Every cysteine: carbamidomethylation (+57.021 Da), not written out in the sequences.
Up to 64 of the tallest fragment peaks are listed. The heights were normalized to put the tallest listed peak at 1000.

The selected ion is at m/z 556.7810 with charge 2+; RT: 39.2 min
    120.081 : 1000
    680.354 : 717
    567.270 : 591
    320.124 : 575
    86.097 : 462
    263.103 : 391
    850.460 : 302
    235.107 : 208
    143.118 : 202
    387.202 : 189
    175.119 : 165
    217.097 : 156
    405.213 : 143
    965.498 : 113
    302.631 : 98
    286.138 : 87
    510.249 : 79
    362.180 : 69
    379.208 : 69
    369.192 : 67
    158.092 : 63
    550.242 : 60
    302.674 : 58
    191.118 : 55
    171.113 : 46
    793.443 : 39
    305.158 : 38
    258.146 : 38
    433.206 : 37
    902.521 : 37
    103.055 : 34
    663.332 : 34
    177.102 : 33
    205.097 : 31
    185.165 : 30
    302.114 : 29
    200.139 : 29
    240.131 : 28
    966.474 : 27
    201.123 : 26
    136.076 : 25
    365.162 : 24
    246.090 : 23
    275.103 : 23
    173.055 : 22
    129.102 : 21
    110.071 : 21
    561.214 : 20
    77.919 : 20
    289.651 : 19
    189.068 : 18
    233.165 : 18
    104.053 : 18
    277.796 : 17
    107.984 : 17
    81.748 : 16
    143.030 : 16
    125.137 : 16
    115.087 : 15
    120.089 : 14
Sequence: FDGILGMGFR (99%)
Calculated monoisotopic mass: 1111.5485 Da | Matched intensity: 81% | Cleavages seen: 7 of 9 | Taxon: Echinococcus multilocularis
Ions assigned:
175.119,y1
379.208,y3
510.249,y4
567.270,y5
680.354,y6
793.443,y7
850.460,y8
263.103,b2
320.124,b3
433.206,b4
158.092,y1-NH3
305.158,y2-NH3
362.180,y3-NH3
550.242,y5-NH3
663.332,y6-NH3
302.114,b3-H2O
235.107,a2
405.213,a4
143.118,GI-CO internal
171.113,GI internal
173.055,DG internal
177.102,GF-CO internal
189.068,GM internal
205.097,GF internal
246.090,GMG internal
286.138,DGI internal
86.097,imm L/I
104.053,imm M
120.081,imm F

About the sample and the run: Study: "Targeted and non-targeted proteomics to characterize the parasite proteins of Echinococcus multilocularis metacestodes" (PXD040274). Organism: Echinococcus multilocularis. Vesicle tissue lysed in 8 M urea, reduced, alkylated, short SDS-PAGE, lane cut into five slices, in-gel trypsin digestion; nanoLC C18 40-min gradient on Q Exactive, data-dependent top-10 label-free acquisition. Digestion of the proteins employed trypsin. Fragmentation: HCD.